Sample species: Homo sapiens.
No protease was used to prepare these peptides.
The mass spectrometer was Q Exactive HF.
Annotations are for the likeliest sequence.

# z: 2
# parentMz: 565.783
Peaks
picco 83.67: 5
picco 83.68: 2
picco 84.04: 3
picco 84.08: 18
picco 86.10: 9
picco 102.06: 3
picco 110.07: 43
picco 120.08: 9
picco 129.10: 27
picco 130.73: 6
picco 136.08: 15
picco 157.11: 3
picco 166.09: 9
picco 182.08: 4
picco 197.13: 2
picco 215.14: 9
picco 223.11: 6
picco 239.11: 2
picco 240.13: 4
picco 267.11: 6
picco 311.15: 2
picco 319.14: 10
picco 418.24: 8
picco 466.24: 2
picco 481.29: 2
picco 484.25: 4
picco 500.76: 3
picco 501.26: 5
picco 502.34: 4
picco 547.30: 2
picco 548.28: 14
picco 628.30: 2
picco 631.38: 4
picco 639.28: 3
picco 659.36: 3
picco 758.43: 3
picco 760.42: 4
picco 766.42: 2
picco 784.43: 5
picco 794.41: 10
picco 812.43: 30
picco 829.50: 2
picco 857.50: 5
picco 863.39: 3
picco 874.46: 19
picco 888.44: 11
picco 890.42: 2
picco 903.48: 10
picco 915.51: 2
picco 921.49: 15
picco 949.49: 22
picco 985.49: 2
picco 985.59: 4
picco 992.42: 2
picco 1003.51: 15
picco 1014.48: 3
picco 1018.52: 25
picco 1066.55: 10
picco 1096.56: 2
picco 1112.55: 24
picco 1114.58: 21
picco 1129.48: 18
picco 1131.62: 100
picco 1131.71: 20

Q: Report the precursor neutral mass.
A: With 1.00728 as the proton mass, (m/z − 1.00728) × 2 = 1129.551 Da.

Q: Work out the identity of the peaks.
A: 182.08 -> y1, 319.14 -> y2, 659.36 -> y5, 888.44 -> y7, 501.26 -> y8++, 628.30 -> b5, 812.43 -> b7, 949.49 -> b8, 794.41 -> b7-H2O, 466.24 -> b8-H2O++, 102.06 -> a1, 215.14 -> a2, 784.43 -> a7, 921.49 -> a8, 84.04 -> imm. E-H2O, 86.10 -> imm. L/I, 110.07 -> imm. H, 136.08 -> imm. Y

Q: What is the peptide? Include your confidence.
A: ELNDRLAHY
Match confidence: very strong, 99%

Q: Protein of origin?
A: Lamin-B2 (LMNB2, Q03252), residues 52 to 60.

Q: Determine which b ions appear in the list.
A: b5, b7 and b8.

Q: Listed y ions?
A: y1, y2, y5, y7 and y8.

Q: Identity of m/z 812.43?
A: Peak at m/z 812.43, assigned b7: the first 7 residues (ELNDRLA), charge 1+.